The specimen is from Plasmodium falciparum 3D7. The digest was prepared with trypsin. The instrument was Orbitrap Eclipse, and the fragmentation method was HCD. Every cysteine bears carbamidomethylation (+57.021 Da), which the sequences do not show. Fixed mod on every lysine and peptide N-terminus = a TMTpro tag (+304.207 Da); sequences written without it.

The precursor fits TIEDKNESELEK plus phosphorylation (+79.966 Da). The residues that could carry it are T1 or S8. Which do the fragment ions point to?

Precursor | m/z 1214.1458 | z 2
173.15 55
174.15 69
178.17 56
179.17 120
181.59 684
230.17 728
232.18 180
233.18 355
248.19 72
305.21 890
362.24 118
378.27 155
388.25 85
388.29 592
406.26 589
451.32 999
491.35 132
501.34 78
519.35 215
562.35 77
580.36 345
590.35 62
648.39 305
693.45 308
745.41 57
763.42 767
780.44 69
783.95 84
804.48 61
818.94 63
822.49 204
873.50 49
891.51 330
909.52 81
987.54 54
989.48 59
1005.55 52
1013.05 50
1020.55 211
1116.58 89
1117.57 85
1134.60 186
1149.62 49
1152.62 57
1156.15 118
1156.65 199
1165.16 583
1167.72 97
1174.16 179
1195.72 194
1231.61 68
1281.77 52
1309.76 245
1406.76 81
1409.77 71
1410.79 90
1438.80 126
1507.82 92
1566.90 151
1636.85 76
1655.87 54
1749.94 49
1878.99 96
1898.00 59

The modification is located at S8, i.e. TIEDKNES(+79.97)ELEK. Ion(s) b1 at 406.26, b3 at 648.39 and b4 at 763.42: match for S8, no match for T1.

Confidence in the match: 99%
Marked peaks: 451.32: y1 | 580.36: y2 | 693.45: y3 | 822.49: y4 | 989.48: y5 | 406.26: b1 | 519.35: b2 | 648.39: b3 | 763.42: b4 | 1195.72: b5 | 1309.76: b6 | 1438.80: b7 | 562.35: y2-H2O | 804.48: y4-H2O | 891.51: y5-H3PO4 | 1020.55: y6-H3PO4 | 1134.60: y7-H3PO4 | 1566.90: y8-H3PO4 | 783.95: y8-H3PO4^2+ | 501.34: b2-H2O | 745.41: b4-H2O | 1507.82: b8-H3PO4 | 1636.85: b9-H3PO4 | 818.94: b9-H3PO4^2+ | 1749.94: b10-H3PO4 | 1878.99: b11-H3PO4 | 378.27: a1 | 491.35: a2 | 1167.72: a5 | 1281.77: a6 | 1165.16: precursor-H3PO4^2+ | 305.21: whole tag